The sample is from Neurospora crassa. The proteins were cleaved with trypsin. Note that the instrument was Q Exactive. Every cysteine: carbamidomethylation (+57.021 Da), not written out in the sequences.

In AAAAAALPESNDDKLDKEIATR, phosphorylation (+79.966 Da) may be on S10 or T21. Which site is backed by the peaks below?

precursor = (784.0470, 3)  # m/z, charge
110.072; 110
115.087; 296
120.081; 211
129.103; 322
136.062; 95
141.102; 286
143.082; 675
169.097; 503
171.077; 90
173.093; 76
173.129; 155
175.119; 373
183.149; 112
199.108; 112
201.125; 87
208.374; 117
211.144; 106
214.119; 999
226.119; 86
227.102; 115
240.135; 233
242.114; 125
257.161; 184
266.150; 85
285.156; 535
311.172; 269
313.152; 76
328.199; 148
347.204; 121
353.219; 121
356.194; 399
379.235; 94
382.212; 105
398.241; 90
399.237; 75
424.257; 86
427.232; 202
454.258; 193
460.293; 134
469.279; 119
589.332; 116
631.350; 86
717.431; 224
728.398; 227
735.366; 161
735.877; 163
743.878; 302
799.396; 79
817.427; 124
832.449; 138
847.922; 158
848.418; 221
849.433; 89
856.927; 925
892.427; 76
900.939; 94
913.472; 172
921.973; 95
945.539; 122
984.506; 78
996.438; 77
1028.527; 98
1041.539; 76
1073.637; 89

Answer: S10 (AAAAAALPES(+79.97)NDDKLDKEIATR). For y4 at 460.293, y6 at 717.431 and y7 at 832.449, S10 gives a match and placement on T21 gives none.

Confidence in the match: 99%
Ion assignments: 214.12 = b3 | 856.93 = y15-H3PO4++ | 143.08 = b2 | 285.16 = b4 | 356.19 = b5 | 175.12 = y1 | 743.88 = y13-H3PO4++ | 115.09 = a2 | 717.43 = y6 | 427.23 = b6 | 257.16 = a4 | 913.47 = y16-H3PO4++ | 328.20 = a5 | 832.45 = y7 | 460.29 = y4 | 945.54 = y8 | 347.20 = y3 | 353.22 = internal AALP | 589.33 = y5 | 227.10 = internal PE | 183.15 = internal LP-CO | 199.11 = internal PE-CO | 211.14 = internal LP | 1073.64 = y9 | 984.51 = y18-H3PO4++ | 173.09 = internal AT | 399.24 = a6